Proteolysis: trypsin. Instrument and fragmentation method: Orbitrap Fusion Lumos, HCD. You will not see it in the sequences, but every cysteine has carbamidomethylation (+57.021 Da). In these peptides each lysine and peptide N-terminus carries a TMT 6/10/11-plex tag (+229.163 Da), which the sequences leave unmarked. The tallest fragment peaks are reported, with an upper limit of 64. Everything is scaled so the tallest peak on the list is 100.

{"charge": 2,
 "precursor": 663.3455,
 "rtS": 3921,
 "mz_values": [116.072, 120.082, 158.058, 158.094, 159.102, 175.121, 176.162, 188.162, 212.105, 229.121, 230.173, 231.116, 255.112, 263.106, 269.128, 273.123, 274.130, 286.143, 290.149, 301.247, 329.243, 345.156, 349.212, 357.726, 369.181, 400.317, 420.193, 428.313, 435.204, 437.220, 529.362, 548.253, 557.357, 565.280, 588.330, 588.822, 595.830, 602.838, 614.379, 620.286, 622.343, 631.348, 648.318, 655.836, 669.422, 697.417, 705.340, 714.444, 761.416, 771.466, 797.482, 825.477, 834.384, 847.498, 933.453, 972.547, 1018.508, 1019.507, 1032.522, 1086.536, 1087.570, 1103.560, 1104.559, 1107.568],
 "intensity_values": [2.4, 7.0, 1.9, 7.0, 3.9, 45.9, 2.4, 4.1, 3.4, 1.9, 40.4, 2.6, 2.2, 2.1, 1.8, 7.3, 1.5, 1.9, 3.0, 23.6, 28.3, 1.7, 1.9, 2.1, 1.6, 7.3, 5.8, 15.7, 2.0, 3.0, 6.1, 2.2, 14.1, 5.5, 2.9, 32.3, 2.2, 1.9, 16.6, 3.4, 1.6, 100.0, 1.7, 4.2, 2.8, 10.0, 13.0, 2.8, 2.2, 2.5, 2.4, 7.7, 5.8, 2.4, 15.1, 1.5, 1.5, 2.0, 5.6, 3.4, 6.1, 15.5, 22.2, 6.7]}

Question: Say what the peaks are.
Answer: {"immonium F": 120.082, "y1-NH3+": 158.094, "y1+": 175.121, "cleaved tag": 230.173, "y2-NH3+": 273.123, "internal-VEG": 286.143, "y2+": 290.149, "a1+": 301.247, "b1+": 329.243, "a2+": 400.317, "y3-NH3+": 420.193, "b2+": 428.313, "y3+": 437.220, "a3+": 529.362, "y4-NH3+": 548.253, "b3+": 557.357, "y4+": 565.280, "b4+": 614.379, "prec-CH4SO++": 631.348, "y5-CH4SO+": 648.318, "b5-CH4SO+": 697.417, "y6-CH4SO+": 705.340, "b5+": 761.416, "b6-CH4SO+": 825.477, "y7-CH4SO+": 834.384, "y8-CH4SO+": 933.453, "b7-CH4SO+": 972.547, "b8-CH4SO+": 1087.570}

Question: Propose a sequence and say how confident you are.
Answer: VVEGM(+15.99)QFDR, confident

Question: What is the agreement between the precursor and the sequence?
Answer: The deviation from the calculated m/z of 663.3397 is +8.8 ppm.

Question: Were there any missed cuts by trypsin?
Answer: None present.

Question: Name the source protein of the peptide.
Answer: Chaperonin GroEL (groEL, B8FNT7), residues 187 to 195.

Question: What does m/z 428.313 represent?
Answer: The ion b2+ accounts for m/z 428.313: the first 2 residues (VV), charge 1+.